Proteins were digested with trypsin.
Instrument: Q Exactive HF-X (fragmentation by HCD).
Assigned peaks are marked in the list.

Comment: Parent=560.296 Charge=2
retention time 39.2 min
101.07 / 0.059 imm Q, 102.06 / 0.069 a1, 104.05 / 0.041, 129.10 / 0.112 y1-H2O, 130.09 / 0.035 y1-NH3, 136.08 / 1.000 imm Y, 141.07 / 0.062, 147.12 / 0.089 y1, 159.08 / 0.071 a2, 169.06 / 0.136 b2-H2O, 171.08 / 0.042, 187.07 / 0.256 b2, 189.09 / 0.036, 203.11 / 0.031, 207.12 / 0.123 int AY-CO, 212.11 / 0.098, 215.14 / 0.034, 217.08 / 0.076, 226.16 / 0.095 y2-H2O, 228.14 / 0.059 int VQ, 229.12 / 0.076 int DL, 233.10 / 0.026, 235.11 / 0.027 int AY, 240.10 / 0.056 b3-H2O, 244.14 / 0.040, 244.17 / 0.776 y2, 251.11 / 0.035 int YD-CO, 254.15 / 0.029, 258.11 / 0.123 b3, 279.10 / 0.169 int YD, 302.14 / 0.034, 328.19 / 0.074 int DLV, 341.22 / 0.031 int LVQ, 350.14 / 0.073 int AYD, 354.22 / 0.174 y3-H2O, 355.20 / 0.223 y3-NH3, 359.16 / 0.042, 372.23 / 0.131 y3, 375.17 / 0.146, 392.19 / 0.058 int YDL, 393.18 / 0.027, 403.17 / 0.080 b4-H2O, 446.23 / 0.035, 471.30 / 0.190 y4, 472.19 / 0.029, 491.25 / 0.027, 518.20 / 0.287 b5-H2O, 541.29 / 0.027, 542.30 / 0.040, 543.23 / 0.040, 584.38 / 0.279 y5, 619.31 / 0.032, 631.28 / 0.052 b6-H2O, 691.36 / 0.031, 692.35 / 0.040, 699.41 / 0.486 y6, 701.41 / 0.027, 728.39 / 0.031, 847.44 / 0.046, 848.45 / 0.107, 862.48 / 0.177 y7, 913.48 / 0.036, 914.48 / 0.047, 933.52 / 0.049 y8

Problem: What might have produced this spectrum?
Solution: EGAYDLVQPK (almost certain)